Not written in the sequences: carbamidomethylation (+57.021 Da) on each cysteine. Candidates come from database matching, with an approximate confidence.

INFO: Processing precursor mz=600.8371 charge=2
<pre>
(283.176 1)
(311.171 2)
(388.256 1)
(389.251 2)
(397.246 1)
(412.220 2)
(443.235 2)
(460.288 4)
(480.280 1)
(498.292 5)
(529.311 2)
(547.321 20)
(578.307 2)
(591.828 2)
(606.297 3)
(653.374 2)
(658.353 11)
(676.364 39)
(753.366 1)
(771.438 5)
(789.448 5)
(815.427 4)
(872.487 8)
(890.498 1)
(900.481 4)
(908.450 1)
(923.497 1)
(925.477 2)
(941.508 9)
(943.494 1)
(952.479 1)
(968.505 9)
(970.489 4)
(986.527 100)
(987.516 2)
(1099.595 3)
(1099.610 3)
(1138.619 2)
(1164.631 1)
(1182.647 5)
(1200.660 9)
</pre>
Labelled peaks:
m/z 389.251: y3
m/z 460.288: y4
m/z 547.321: y5
m/z 676.364: y6
m/z 789.448: y7
m/z 872.487: y8
m/z 986.527: y9
m/z 1099.610: y10
m/z 412.220: b4
m/z 529.311: y5-H2O
m/z 658.353: y6-H2O
m/z 771.438: y7-H2O
m/z 311.171: b3-H2O
m/z 591.828: prec-H2O 2+
m/z 1200.660: prec
Putative peptide: TINT[-18.0106]LESATLR (more likely than not)

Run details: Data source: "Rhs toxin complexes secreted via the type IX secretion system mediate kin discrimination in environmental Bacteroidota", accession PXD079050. organism=Chryseobacterium nematophagum. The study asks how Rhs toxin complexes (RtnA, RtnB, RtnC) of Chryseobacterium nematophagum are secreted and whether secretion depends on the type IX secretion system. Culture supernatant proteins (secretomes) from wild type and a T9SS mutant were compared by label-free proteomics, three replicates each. The sample: material: culture supernatant (secreted proteins); genotype: wild type; time: overnight culture; extract: TCA precipitation. Cleaved with trypsin. Mass spectrometer used: timsTOF HT.